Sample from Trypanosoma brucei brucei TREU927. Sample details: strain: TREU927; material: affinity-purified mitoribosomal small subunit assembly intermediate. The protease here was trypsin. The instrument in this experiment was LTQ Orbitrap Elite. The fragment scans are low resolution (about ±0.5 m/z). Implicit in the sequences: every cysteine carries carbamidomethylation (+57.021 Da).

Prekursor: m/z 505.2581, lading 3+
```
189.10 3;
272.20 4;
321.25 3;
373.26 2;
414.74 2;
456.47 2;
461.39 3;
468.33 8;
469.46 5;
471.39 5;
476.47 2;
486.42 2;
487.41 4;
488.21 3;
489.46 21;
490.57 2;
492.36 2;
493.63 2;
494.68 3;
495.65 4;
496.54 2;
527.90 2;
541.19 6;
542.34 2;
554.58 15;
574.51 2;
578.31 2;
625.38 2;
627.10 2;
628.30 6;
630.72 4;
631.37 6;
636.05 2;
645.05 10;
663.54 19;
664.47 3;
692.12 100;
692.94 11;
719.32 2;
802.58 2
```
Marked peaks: y11(2+) = 663.54 | y12(2+) = 692.12 | b2 = 189.10 | b6(2+) = 321.25 | y9(2+) or b10-H2O(2+) = 554.58
Likeliest peptide: MGAFPHALNWLEK 98%
Elemental formula: C71H104N18O17S
Precursor error: -1.5 ppm
Explained intensity: 49%
From protein: Uncharacterized protein (Tb11.01.2160, Q383P0)
Position in protein: 147-159
Species: Trypanosoma brucei
Residues the ladder does not order: A3-H6, A7-K13